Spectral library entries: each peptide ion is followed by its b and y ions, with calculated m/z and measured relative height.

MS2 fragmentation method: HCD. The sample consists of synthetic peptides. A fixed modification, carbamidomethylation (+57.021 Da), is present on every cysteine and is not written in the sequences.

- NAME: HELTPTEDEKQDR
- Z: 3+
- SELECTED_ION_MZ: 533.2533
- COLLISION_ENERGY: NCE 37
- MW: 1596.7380
m/z (Th)  RelativeIntensity  annotation
175.12  724  y1+
241.12  19  b4++
267.11  999  b2+
273.65  148  y4++
289.65  15  b5++
290.15  249  y2+
338.17  149  y5++
340.17  28  b6++
380.19  310  b3+
395.69  185  y6++
418.20  841  y3+
460.21  73  y7++
481.24  993  b4+
510.73  202  y8++
546.30  624  y4+
559.26  880  y9++
578.29  22  b5+
609.78  193  y10++
666.33  29  y11++
675.34  552  y5+
679.34  87  b6+
712.32  10  b12++
730.85  20  y12++
790.37  683  y6+
808.38  41  b7+
919.41  484  y7+
923.41  96  b8+
1020.46  365  y8+
1052.45  13  b9+
1117.51  500  y9+
1218.56  42  y10+

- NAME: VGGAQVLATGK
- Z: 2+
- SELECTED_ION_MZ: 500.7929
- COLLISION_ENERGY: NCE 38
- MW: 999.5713
m/z (Th)  RelativeIntensity  annotation
147.11  597  y1+
157.10  793  b2+
204.13  609  y2+
214.12  827  b3+
285.16  161  b4+
305.18  891  y3+
376.22  982  y4+
394.24  51  y8++
413.21  343  b5+
489.30  999  y5+
512.28  68  b6+
588.37  793  y6+
696.40  53  b8+
716.43  262  y7+
787.47  91  y8+
844.49  246  y9+
901.51  813  y10+

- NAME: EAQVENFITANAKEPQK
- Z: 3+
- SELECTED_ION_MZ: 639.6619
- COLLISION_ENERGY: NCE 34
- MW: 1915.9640
m/z (Th)  RelativeIntensity  annotation
147.11  156  y1+
201.09  121  b2+
275.17  74  y2+
329.15  225  b3+
350.70  24  y6++
372.22  785  y3+
407.72  52  y7++
428.21  26  b4+
493.77  268  y9++
501.27  205  y4+
550.31  235  y10++
623.84  174  y11++
629.36  176  y5+
671.30  29  b6+
680.86  204  y12++
700.40  198  y6+
745.39  304  y13++
794.92  166  y14++
814.44  344  y7+
818.37  37  b7+
885.48  373  y8+
986.53  999  y9+
1099.61  330  y10+
1217.58  48  b11+
1246.68  74  y11+
1360.72  46  y12+